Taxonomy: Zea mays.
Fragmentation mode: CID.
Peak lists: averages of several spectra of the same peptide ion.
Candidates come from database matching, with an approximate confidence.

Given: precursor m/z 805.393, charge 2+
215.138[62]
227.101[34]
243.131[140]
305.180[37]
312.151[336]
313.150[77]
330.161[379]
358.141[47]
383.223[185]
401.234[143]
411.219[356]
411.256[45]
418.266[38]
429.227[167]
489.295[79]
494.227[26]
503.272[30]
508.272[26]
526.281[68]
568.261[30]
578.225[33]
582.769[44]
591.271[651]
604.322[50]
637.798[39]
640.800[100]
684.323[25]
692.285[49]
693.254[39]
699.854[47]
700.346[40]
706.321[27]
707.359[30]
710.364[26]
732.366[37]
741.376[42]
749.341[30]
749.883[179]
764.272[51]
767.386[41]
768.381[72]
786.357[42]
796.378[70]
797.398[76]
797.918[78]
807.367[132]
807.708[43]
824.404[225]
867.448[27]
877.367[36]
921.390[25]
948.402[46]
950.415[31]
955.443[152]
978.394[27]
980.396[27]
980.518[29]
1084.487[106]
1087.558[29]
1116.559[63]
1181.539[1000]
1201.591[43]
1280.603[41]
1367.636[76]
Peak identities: y3 = 305.180 | y4 = 418.266 | y5 = 489.295 | y6 = 604.322 | y7 = 767.386 | y8 = 824.404 | y9 = 955.443 | y10 = 1084.487 | y11 = 1181.539 | y11++ = 591.271 | y12 = 1280.603 | y12++ = 640.800 | y13 = 1367.636 | y13++ = 684.323 | b2 = 243.131 | b3 = 330.161 | b4 = 429.227 | b5 = 526.281 | b7 = 786.357 | y4-NH3 = 401.234 | y8-NH3 = 807.367 | y11-NH3++ = 582.769 | b3-H2O = 312.151 | b4-H2O = 411.219 | b5-H2O = 508.272 | a2 = 215.138 | parent-H2O++ = 796.378 | int PE = 227.101 | int PEM = 358.141 | int PEMGY = 578.225 | int PEMGYD = 693.254 | b3-H2O isotope = 313.150
Possible identities: {"LESVPEMGYDALASK": "99%"}
Mods: none; Formula: C70H112N16O25S; Calculated monoisotopic mass: 1608.7705 Da; Matched intensity: 75%; Bonds covered: 11 of 14; Residues whose order the peaks leave open: L1-E2, A13-K15